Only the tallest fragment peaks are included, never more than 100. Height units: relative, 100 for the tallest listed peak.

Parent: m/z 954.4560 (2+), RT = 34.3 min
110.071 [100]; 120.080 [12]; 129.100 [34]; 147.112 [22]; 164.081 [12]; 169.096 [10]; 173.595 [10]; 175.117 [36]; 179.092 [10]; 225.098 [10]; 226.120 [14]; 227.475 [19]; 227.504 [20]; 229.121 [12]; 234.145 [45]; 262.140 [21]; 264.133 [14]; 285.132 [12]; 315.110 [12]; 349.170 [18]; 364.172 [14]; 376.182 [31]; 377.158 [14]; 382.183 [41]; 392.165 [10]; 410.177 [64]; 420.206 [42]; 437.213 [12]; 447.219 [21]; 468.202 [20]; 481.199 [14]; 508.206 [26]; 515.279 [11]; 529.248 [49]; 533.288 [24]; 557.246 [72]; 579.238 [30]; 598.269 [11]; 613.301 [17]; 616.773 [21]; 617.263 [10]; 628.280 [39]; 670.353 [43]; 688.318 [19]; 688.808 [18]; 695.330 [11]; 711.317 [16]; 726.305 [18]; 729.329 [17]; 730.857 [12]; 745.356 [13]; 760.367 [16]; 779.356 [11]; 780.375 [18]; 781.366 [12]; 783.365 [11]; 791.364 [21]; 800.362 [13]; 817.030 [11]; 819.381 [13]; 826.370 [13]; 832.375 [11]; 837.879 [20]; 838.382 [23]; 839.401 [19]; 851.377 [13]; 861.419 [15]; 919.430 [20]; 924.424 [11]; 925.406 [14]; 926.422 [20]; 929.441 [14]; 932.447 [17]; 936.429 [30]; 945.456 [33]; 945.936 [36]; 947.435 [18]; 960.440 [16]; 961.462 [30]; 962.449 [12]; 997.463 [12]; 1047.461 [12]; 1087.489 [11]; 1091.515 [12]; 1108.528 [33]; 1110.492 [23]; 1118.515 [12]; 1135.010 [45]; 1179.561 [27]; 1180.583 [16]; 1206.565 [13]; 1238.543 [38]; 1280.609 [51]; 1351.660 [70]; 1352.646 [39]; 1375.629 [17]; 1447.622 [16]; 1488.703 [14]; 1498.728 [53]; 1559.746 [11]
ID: ANSHFATAFYQHLADSK
Certainty: 99%
Modified residues: none
Elemental formula: C86H122N24O26
Monoisotopic mass: 1906.8962 Da
Precursor mass error: +0.6 ppm
Protein match: Antithrombin-III (SERPINC1, P41361)
Observed mass: 1906.897 Da
Fragment matches: 147.112 is y1 +K, 234.145 is y2 +S, 349.170 is y3 +D, 420.206 is y4 +A, 533.288 is y5 +L, 670.353 is y6 +H, 961.462 is y8 +YQ, 1108.528 is y9 +F, 1179.561 is y10 +A, 1280.609 is y11 +T, 1351.660 is y12 +A, 1498.728 is y13 +F, 410.177 is b4, 557.246 is b5 +F, 628.280 is b6 +A, 729.329 is b7 +T, 800.362 is b8 +A, 947.435 is b9 +F, 1110.492 is b10 +Y, 1238.543 is b11 +Q, 1375.629 is b12 +H, 688.318 is b12 2+, 1488.703 is b13 +L, 1559.746 is b14 +A, 780.375 is b14 2+, 837.879 is b15 2+ +D, 129.100 is y1-H2O, 515.279 is y5-H2O, 1091.515 is y9-NH3, 392.165 is b4-H2O, 711.317 is b7-H2O, 929.441 is b9-H2O, 382.183 is a4, 529.248 is a5, 945.456 is parent-H2O 2+, 945.936 is parent-NH3 2+, 225.098 is internal-SH, 285.132 is internal-HF, 437.213 is internal-HLAD, 110.071 is imm H, 120.080 is imm F, 838.382 is b15 2+ 13C

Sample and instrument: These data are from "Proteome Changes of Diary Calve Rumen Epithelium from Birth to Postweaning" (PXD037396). Sample from Bos taurus. Sample details: strain: Holstein; material: rumen epithelium. The peptides result from digestion with trypsin. Instrument: Q Exactive HF, HCD.